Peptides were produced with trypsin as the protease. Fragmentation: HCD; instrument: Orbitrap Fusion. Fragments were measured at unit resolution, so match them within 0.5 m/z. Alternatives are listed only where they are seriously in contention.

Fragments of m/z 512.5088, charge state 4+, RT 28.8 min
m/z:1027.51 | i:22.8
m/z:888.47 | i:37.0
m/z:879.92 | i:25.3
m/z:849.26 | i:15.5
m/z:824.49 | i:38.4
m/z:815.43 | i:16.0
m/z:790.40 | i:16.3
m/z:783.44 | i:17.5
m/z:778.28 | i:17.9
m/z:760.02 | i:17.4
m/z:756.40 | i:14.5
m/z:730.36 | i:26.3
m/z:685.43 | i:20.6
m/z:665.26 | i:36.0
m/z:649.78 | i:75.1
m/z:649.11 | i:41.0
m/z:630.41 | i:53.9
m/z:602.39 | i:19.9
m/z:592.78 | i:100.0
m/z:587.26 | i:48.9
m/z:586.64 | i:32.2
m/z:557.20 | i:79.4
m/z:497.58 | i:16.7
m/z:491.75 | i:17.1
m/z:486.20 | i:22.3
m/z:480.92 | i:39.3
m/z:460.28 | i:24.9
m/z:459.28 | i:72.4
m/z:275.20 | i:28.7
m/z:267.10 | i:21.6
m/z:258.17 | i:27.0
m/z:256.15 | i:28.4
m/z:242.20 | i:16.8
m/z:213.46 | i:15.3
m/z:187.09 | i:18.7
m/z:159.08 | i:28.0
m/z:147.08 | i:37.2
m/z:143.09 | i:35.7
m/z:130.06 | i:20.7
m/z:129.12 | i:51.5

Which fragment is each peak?
147.08 = y(1), 275.20 = y(2), 267.10 = y(4)²⁺, 790.40 = y(6), 760.02 = y(12)²⁺, 824.49 = y(13)²⁺, 888.47 = y(14)²⁺, 592.78 = y(14)³⁺, 630.41 = y(15)³⁺, 649.78 = y(16)³⁺, 159.08 = b(2), 129.12 = y(1)-H2O, 258.17 = y(2)-NH3, 815.43 = y(13)-H2O²⁺

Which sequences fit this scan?
TGIQEMREALQEKEEQK
Posterior probability: 0.99

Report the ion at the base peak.
The peak at m/z 592.78 is assigned to y(14)³⁺, which represents the last 14 residues (QEMREALQEKEEQK), charge 3+.